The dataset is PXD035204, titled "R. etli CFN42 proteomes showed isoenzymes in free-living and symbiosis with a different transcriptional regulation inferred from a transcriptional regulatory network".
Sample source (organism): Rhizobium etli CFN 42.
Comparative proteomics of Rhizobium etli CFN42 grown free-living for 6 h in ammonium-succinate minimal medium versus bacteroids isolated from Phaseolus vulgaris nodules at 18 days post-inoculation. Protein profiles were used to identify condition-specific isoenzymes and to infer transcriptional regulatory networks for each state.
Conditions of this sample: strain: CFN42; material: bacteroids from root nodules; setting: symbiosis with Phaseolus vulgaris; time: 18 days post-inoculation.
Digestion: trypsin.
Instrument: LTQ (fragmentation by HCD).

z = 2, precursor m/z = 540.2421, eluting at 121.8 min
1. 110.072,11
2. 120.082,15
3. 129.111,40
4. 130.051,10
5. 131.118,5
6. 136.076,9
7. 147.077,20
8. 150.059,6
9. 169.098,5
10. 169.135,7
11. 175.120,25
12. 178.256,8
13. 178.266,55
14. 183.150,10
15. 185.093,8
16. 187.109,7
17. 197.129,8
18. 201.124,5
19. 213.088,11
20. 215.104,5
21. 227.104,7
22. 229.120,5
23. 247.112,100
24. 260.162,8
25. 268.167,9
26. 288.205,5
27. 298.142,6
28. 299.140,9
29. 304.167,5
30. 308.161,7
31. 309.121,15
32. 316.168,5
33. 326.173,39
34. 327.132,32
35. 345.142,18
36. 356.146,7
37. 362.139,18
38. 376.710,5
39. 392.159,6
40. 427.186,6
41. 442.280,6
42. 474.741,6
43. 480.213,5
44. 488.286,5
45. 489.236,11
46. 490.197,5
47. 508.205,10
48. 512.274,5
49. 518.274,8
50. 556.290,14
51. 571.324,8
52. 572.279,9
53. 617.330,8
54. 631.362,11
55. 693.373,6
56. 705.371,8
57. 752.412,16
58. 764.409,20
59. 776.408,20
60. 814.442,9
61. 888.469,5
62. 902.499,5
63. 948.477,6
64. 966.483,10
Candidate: ESQYPIDPM
Est. probability: 99%
PTMs: none
Formula: C47H70N10O17S
Explained intensity: 33%
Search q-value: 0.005
Observed mass: 1078.470 Da
Cleavage: one end was not made by the enzyme
Residues the ladder does not order: E1-Q3, P5-I6
Peaks accounted for:
136.076  Imm-Y
150.059  y1
247.112  y2
326.173  internal PID
327.132  b3-18
345.142  b3
362.139  y3
480.213  a4
489.236  internal YPID
490.197  b4-18
508.205  b4
572.279  y5